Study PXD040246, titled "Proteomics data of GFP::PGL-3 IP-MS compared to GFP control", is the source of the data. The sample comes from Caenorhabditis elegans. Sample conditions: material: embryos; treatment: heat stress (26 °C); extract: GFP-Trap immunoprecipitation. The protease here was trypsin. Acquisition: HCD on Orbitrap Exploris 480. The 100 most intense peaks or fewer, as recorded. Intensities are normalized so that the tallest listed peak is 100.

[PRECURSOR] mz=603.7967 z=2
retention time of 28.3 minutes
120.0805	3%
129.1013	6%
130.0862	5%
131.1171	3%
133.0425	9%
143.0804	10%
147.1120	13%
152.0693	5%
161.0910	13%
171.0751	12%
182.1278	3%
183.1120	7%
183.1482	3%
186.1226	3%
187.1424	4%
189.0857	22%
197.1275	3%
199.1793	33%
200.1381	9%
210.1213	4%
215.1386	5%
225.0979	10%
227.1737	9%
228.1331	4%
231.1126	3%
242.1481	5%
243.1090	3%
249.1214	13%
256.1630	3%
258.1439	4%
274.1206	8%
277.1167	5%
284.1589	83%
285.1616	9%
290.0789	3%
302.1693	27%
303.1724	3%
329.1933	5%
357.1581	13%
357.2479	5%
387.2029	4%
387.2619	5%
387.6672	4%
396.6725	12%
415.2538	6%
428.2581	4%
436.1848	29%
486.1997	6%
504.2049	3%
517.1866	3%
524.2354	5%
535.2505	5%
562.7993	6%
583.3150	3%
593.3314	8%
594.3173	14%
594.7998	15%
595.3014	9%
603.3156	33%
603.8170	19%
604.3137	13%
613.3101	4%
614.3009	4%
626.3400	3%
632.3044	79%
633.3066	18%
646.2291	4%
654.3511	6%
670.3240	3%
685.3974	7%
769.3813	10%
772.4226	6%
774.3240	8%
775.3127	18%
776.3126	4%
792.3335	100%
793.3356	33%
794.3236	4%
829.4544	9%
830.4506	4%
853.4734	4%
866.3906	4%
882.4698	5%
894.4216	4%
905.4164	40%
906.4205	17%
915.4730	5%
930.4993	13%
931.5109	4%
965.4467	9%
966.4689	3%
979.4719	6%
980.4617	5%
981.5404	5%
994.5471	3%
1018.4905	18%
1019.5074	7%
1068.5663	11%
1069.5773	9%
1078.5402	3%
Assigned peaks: y1 +K = 147.11 | y3 +C[Carbamidomethyl]E = 436.18 | y4 +V = 535.25 | y5 +P = 632.30 | y6 +C[Carbamidomethyl] = 792.33 | y6++ = 396.67 | y7 +I = 905.42 | y8 +L = 1018.49 | b2 +ST = 189.09 | b3 +L = 302.17 | b4 +I = 415.25 | y1-H2O = 129.10 | y1-NH3 = 130.09 | y2-H2O = 258.14 | y6-H2O = 774.32 | y6-NH3 = 775.31 | y6-H2O++ = 387.67 | b2-H2O = 171.08 | b3-H2O = 284.16 | a2 = 161.09 | internal TL-CO = 187.14 | internal PV = 197.13 | internal LI-CO = 199.18 | internal TL = 215.14 | internal LI = 227.17 | internal IC[Carbamidomethyl] = 274.12 | internal C[Carbamidomethyl]E = 290.08 | internal C[Carbamidomethyl]PV = 357.16 | internal LIC[Carbamidomethyl] = 387.20 | internal PVC[Carbamidomethyl]E = 486.20 | internal C[Carbamidomethyl]PVC[Carbamidomethyl] = 517.19 | Imm-C(cam) = 133.04 | b3-H2O 13C = 285.16 | b3 13C = 303.17 | y5 13C = 633.31 | y6-NH3 13C = 776.31 | y6 13C = 793.34 | y7 13C = 906.42
Putative peptide: STLIC[Carbamidomethyl]PVC[Carbamidomethyl]EK [very high]
Modified residues: carbamidomethylation on C5 and carbamidomethylation on C8 | Molecular formula: C50H87N13O17S2 | Monoisotopic mass: 1205.5784 Da | Precursor mass error: +0.3 ppm | Explained intensity: 63% | Bond coverage: 7 of 9 | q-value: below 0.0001 | Protein: Ubiquitin carboxyl-terminal hydrolase (usp-4, V6CJY2)